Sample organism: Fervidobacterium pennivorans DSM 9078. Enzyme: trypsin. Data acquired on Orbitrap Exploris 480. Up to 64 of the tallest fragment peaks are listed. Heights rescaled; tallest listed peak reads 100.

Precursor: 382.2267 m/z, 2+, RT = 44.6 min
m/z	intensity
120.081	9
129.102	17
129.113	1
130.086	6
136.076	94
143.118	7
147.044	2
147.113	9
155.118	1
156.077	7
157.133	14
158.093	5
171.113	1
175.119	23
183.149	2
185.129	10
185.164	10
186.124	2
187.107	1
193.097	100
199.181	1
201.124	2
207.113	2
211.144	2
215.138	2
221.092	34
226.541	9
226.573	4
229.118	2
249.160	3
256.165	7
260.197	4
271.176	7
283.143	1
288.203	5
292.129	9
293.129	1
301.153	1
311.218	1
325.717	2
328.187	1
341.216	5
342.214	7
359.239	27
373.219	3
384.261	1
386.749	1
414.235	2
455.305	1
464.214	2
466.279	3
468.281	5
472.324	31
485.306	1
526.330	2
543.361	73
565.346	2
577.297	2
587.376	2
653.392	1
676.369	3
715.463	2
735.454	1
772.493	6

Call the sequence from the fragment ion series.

Charge 2+ and m/z 382.2267 put the neutral mass of the precursor at 762.439 Da.

We read the y series from the C-terminus, starting from water plus a proton (19.018):
y1 175.119: +156.101 = R
y2 288.203: +113.084 = L/I
y3 359.239: +71.036 = A
y4 472.324: +113.085 = L/I
y5 543.361: +71.037 = A
Last y ion to whole peptide (MH+): 220.09 = possibly G + Y

b ladder, read from the N-terminal end, beginning with a proton (1.007):
b2 221.092: +220.085 = possibly G + Y
b3 292.129: +71.037 = A

These singly charged ions give only part of the sequence: {220.085}ALALR. Any L could be I.

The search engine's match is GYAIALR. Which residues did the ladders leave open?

220.085 Da is GY, whose residues add up to 220.085.
Total: 762.439 Da calculated, 762.439 Da from the precursor.

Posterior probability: 0.98
Interpreted peaks:
ion	m/z
immonium R	129.11
immonium Y	136.08
internal AI-28	157.13
y1-17	158.09
y1	175.12
internal AI	185.13
a2	193.10
b2	221.09
internal AIA	256.17
y2-17	271.18
y2	288.20
b3	292.13
y3-17	342.21
y3	359.24
precursor-18^2	373.22
y4	472.32
y5-17	526.33
y5	543.36